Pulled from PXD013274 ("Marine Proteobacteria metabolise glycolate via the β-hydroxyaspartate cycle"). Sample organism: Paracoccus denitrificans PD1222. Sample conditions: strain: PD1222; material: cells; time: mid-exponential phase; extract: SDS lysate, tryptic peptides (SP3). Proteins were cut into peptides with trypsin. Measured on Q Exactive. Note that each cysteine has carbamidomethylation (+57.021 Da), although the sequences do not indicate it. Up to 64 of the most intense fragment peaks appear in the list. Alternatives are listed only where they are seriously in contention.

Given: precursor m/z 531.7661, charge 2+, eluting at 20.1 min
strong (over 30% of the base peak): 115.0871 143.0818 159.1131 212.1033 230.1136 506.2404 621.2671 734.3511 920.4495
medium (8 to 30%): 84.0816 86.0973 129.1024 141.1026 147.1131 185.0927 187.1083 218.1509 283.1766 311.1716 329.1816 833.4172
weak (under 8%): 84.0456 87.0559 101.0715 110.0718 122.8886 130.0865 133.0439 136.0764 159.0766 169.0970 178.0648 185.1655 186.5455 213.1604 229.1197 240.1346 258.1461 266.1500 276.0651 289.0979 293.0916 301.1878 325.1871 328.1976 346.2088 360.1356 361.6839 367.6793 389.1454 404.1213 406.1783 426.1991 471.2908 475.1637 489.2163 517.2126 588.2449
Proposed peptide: AASVLDCQAK, near certain, 99%
Modified residues: only the fixed ones | Formula: C43H75N13O16S | Theoretical neutral mass: 1061.5175 Da | Error: +0.1 ppm | Explained intensity: 89% | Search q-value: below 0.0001 | Protein match: Arginine biosynthesis bifunctional protein ArgJ (argJ, A1B590) | Location: 112-121 | Organism: Paracoccus denitrificans | Precursor neutral mass: 1061.518 Da | Stretches of unproven order: none
Marked peaks: {"147.1131": "y1+", "218.1509": "y2+", "346.2088": "y3+", "506.2404": "y4+", "621.2671": "y5+", "734.3511": "y6+", "367.6793": "y6++", "833.4172": "y7+", "920.4495": "y8+", "143.0818": "b2+", "230.1136": "b3+", "329.1816": "b4+", "129.1024": "y1-H2O+", "130.0865": "y1-NH3+", "328.1976": "y3-H2O+", "489.2163": "y4-NH3+", "212.1033": "b3-H2O+", "311.1716": "b4-H2O+", "115.0871": "a2+", "301.1878": "a4+", "159.0766": "AS internal", "159.1131": "SV-CO internal", "169.0970": "SV-H2O internal", "185.1655": "VL-CO internal", "187.1083": "SV internal", "213.1604": "VL internal", "229.1197": "LD internal", "240.1346": "ASV-H2O internal", "258.1461": "ASV internal", "276.0651": "DC internal", "289.0979": "CQ internal", "360.1356": "CQA internal", "404.1213": "DCQ internal", "475.1637": "DCQA internal", "84.0456": "imm Q-NH3", "84.0816": "imm K-NH3", "86.0973": "imm L/I", "101.0715": "imm Q", "133.0439": "imm C(cam)"}